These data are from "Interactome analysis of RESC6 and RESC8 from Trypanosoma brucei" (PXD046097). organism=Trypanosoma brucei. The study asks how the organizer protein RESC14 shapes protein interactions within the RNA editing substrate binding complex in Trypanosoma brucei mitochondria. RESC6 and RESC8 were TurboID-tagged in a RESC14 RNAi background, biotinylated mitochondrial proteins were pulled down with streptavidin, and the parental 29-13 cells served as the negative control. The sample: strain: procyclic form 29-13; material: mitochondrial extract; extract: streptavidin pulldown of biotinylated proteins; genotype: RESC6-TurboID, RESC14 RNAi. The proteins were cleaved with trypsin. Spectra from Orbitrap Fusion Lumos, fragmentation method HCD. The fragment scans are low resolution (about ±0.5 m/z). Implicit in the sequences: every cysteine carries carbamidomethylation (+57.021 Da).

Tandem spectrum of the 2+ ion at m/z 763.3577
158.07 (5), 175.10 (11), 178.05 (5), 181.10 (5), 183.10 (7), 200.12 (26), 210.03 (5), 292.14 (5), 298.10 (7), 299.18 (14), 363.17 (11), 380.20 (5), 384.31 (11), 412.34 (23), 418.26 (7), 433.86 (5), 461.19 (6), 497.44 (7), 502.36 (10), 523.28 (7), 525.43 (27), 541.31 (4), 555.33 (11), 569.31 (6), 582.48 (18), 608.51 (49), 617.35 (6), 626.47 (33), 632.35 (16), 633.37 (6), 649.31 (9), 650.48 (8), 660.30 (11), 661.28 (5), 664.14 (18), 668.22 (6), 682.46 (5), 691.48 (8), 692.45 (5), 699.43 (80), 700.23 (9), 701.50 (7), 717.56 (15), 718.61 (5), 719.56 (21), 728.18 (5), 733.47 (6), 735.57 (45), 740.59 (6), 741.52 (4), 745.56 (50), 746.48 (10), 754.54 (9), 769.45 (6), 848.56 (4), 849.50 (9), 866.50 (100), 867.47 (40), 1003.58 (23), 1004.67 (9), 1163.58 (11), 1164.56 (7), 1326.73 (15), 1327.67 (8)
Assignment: AQYCHPTLHNER
Chance of being right: 99%
Monoisotopic mass: 1524.6892 Da | Explained intensity: 44% | Cleavages seen: 8 of 11 | Neutral mass: 1524.701 Da
Peaks accounted for: 866.50 = y7 | 867.47 = y7+i | 200.12 = b2 | 1003.58 = y8 | 582.48 = y9^2 | 664.14 = y10^2 | 632.35 = a5 | 1326.73 = y10 | 175.10 = y1 | 363.17 = b3 | 555.33 = y4 | 1163.58 = y9 | 660.30 = b5 | 502.36 = y8^2 | 1004.67 = y8+i | 849.50 = y7-17 | 754.54 = precursor-18^2 | 1327.67 = y10+i | 1164.56 = y9+i | 523.28 = b4 | 418.26 = y3 | 183.10 = b2-17 | 769.45 = y6 | 158.07 = y1-17 | 661.28 = b5+i | 433.86 = y7^2 | 848.56 = y7-18